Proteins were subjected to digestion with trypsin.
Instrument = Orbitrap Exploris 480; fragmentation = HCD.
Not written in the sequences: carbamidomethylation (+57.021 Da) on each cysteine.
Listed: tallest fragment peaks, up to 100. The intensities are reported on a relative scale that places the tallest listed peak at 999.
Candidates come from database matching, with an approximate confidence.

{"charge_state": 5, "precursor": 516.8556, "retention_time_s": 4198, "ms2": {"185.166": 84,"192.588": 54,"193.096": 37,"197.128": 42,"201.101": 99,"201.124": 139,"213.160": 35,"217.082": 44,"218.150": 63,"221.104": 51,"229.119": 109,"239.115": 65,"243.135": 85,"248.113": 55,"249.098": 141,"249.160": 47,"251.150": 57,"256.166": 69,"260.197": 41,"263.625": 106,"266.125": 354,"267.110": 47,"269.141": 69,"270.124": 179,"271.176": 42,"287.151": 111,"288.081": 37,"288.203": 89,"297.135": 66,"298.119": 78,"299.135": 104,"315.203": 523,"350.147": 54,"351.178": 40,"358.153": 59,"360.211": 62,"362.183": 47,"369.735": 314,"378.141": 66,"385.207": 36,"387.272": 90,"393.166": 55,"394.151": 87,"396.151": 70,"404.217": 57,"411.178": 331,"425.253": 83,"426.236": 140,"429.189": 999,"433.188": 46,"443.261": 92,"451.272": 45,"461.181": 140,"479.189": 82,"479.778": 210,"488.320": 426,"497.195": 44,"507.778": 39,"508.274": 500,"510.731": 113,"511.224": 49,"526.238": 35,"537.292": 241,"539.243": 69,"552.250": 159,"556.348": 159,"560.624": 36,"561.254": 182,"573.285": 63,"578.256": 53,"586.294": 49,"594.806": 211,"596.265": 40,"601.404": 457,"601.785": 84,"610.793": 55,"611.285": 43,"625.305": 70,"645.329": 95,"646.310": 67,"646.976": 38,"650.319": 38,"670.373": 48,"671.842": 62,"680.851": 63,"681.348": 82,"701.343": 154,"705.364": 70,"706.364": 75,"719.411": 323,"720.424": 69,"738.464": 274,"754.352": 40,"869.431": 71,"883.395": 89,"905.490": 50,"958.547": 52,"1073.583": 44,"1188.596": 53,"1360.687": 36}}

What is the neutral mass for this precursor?
The expression (m/z − 1.00728) × 5 evaluates to 2579.242 Da.

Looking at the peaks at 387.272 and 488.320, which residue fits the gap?
gap=101.048; residue=threonine (T); residue mass=101.048

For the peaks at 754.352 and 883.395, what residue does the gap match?
Gap 129.043: glutamate (E), residue mass 129.043.

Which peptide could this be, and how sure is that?
HQYPVEEHTVATDDGYHLTVLR
Match probability: 99%

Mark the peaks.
{"288.20": "y2+", "387.27": "y3+", "488.32": "y4+", "601.40": "y5+", "738.46": "y6+", "369.74": "y6++", "451.27": "y7++", "958.55": "y8+", "479.78": "y8++", "1073.58": "y9+", "537.29": "y9++", "1188.60": "y10+", "594.81": "y10++", "645.33": "y11++", "1360.69": "y12+", "680.85": "y12++", "266.13": "b2+", "429.19": "b3+", "526.24": "b4+", "263.63": "b4++", "625.31": "b5+", "754.35": "b6+", "883.40": "b7+", "510.73": "b8++", "561.25": "b9++", "610.79": "b10++", "646.31": "b11++", "271.18": "y2-NH3+", "586.29": "y10-NH3++", "671.84": "y12-H2O++", "248.11": "b2-H2O+", "249.10": "b2-NH3+", "411.18": "b3-H2O+", "552.25": "b9-H2O++", "601.79": "b10-H2O++", "185.17": "internal VL-CO", "197.13": "internal PV", "201.12": "internal TV", "213.16": "internal VL", "217.08": "internal TD", "221.10": "internal HT-H2O", "229.12": "internal VE", "239.12": "internal HT", "251.15": "internal HL", "267.11": "internal EH", "288.08": "internal DDG", "358.15": "internal GYH", "378.14": "internal EEH-H2O", "396.15": "internal EEH", "681.35": "y12++ isotope"}

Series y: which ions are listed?
y2, y3, y4, y5, y6, y7, y8, y9, y10, y11 and y12.

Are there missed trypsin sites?
No, none.

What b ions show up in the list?
b2, b3, b4, b5, b6, b7, b8, b9, b10 and b11.

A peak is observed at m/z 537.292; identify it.
Identity of m/z 537.292: y9++ - the last 9 residues (DGYHLTVLR), charge 2+.